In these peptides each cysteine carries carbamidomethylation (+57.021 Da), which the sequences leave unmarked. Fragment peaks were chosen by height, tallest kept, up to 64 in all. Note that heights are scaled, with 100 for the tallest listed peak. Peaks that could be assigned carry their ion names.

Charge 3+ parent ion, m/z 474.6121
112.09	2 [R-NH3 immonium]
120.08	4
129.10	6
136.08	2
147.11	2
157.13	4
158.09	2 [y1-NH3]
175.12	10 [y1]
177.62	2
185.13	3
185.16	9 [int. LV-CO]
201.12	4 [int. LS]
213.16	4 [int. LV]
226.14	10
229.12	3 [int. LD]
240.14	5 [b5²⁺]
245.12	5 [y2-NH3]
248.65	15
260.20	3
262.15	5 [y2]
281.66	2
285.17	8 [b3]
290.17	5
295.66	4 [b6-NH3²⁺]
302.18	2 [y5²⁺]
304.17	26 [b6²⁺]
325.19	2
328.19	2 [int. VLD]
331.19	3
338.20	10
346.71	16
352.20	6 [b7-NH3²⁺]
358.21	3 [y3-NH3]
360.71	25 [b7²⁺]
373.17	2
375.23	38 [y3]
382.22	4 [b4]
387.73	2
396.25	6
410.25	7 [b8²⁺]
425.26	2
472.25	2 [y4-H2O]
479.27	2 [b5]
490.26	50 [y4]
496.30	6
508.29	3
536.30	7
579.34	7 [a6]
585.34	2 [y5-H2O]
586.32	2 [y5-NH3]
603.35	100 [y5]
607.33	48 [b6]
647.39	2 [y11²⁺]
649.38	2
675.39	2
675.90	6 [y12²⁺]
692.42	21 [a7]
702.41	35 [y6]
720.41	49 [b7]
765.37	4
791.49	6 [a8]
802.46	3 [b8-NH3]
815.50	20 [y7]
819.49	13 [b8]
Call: AGRPPQLVLDLSR, confident, 99%
Modified residues: none | Molecular formula: C62H108N20O18 | Measured neutral mass: 1420.814 Da | Stretches of unproven order: none

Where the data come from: Conditions of this sample: run type: standard. Dissociation method: HCD. The peptides are synthetic standards.